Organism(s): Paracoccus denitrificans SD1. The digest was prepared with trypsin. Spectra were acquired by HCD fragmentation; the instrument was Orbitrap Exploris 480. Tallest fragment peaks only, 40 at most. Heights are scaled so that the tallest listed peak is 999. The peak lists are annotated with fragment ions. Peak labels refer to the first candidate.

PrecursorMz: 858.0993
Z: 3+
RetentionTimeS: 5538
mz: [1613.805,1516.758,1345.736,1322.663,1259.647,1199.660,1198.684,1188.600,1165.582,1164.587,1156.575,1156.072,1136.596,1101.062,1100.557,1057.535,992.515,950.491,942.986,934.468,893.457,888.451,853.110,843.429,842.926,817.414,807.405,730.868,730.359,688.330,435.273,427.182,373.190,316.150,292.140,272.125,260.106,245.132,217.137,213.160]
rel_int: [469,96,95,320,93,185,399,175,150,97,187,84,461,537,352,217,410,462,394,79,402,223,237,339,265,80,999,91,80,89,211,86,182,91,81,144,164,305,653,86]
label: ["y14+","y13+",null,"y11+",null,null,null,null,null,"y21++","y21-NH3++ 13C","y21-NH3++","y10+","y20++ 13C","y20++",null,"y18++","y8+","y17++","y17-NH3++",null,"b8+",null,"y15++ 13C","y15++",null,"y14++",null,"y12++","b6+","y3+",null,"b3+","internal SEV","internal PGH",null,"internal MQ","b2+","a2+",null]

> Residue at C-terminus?
Arginine (R)

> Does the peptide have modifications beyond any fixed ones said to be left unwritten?
The answer is no.

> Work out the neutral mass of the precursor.
Subtract 1.00728 from the m/z and multiply the result by 3: 2571.276 Da.

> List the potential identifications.
LMQSEVVTAPGHWSVGETIDFLR [99%]

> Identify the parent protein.
Magnesium transporter MgtE (Pden_1386, A1B1U3), residues 175 to 197.

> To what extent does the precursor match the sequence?
The calculated m/z is 858.1003, so the error is -1.2 ppm.